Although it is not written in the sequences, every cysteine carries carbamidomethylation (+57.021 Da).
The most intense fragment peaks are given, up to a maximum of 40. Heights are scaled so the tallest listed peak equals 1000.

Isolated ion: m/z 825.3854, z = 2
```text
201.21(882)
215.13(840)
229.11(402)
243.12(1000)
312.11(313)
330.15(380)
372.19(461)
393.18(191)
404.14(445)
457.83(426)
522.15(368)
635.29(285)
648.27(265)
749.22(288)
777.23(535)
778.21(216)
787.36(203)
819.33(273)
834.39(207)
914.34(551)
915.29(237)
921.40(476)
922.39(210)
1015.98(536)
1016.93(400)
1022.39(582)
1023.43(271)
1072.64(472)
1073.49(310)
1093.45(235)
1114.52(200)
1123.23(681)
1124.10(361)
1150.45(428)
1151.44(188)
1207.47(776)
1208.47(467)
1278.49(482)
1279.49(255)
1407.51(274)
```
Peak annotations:
y3 +MN(+0.98)K	393.18
y4 +E	522.15
y5 +I	635.29
y7 +AQ	834.39
y8 +S	921.40
y9 +T	1022.39
y10 +A	1093.45
y11 +G	1150.45
y12 +G	1207.47
y13 +A	1278.49
y14 +E	1407.51
b2 +LE	243.12
b3 +E	372.19
a2	215.13
y8 M+1	922.39
y9 M+1	1023.43
y11 M+1	1151.44
y12 M+1	1208.47
y13 M+1	1279.49
Peptide call: LEEAGGATSAQIEMN(+0.98)K
Estimated probability: 95%
Could also be: none close
Monoisotopic mass: 1648.7614 Da; Precursor error: -3.1 ppm; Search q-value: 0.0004; Measured neutral mass: 1648.756 Da; Residues the ladder does not order: L1-E2, A10-Q11, M14-K16

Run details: Sample source (organism): Homo sapiens. The sample: material: skeletal muscle biopsy; clinical group: healthy (no neuromuscular disorder); extract: whole tissue protein lysate, tryptic digest. Proteins were digested with trypsin. The spectra come from Orbitrap Fusion Lumos, and fragmentation was by HCD. Fragment tolerance: 0.5 m/z.